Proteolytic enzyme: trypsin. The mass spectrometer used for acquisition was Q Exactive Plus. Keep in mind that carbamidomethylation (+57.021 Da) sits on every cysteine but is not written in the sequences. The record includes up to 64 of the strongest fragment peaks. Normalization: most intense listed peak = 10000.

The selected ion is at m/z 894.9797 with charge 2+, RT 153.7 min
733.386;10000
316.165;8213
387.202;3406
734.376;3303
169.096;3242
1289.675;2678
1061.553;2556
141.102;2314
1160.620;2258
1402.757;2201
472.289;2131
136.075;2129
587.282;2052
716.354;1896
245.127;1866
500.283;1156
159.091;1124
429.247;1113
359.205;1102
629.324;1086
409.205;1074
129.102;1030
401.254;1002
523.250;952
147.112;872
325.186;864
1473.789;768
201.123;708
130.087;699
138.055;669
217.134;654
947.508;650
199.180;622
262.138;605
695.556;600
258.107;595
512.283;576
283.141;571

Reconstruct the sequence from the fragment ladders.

Precursor at m/z 894.9797 and 2+, hence neutral mass 1787.945 Da.

y fragments, read from the C-terminus, starting with one water and one proton (19.018):
y1 147.112: +128.094 = K
y2 262.138: +115.026 = D
y3 409.205: +147.067 = F
y4 523.250: +114.045 = N
y6 733.386: +210.136 = perhaps L/I + P (order unknown)
y8 947.508: +214.122 = perhaps L/I + T (order unknown)
y9 1061.553: +114.045 = N
y10 1160.620: +99.067 = V
y11 1289.675: +129.055 = perhaps E
y12 1402.757: +113.082 = L/I
y13 1473.789: +71.032 = A
Remaining mass between the last y ion and MH+: 315.16 = a gap, not read here

Start at 1.007 (a proton) and follow the b series from the N-terminus:
b2 169.096: +168.089 = perhaps A + P (order unknown)
b3 316.165: +147.069 = F
b4 387.202: +71.037 = A
b5 500.283: +113.081 = L/I
b6 629.324: +129.041 = perhaps E

That gives (168.089 Da)FAL(129.041 Da)VN(214.122 Da)(210.136 Da)NFDK; these steps do not settle the rest. Mass does not tell L from I, so L stands for either.

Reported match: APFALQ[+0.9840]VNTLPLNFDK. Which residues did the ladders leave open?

Gap 168.089 -> AP (168.090)
Gap 129.041 -> Q[+0.9840] (129.043)
Gap 214.122 -> TL (214.132)
Gap 210.136 -> PL (210.137)
Total: 1787.946 Da calculated, 1787.945 Da from the precursor.

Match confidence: very high
Identified fragments:
y6: 733.386
b3: 316.165
b4: 387.202
b2: 169.096
y11: 1289.675
y9: 1061.553
a2: 141.102
y10: 1160.620
y12: 1402.757
a5: 472.289
internal PLNFD: 587.282
y6-NH3: 716.354
internal PF: 245.127
b5: 500.283
internal PFAL: 429.247
a4: 359.205
b6: 629.324
y3: 409.205
y1-H2O: 129.102
y4: 523.250
y1: 147.112
internal PLN: 325.186
y13: 1473.789
y1-NH3: 130.087
internal PF-CO: 217.134
y8: 947.508
y2: 262.138